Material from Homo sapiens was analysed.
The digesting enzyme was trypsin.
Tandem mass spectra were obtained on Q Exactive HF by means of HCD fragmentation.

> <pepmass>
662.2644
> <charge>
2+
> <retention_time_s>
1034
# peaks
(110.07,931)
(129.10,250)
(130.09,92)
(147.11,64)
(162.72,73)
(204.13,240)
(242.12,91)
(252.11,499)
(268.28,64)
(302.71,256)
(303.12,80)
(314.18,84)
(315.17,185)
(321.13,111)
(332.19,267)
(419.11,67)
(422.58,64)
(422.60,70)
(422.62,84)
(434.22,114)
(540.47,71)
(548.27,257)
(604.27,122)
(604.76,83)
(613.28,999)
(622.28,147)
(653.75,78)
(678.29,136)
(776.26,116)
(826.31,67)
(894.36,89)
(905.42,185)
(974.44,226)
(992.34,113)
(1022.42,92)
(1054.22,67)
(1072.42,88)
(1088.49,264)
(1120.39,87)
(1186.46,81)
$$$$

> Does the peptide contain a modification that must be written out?
Yes. Modification list: phosphorylation on S3.

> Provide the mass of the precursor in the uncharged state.
From (m/z − 1.00728) × 2 we get 1322.514 Da.

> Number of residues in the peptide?
11 residues.

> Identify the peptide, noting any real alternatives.
HNS[+79.9663]LEDTDQGK
Estimated confidence: 99%

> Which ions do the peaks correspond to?
- imm H, 110.07
- y1-H2O, 129.10
- y1-NH3, 130.09
- y1, 147.11
- y2, 204.13
- b2, 252.11
- y3-H2O, 314.18
- y3-NH3, 315.17
- b3-H3PO4, 321.13
- y3, 332.19
- b3, 419.11
- b4-H3PO4, 434.22
- y5, 548.27
- parent-H3PO4^2, 613.28
- parent-NH3^2, 653.75
- b6-H3PO4, 678.29
- b6, 776.26
- b8-H3PO4, 894.36
- y8, 905.42
- y9-H3PO4, 974.44
- b8, 992.34
- b9-H3PO4, 1022.42
- y9, 1072.42
- y10-H3PO4, 1088.49
- b9, 1120.39
- y10, 1186.46

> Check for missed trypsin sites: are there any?
No missed cleavages.

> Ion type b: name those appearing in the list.
b2, b3, b6, b8 and b9.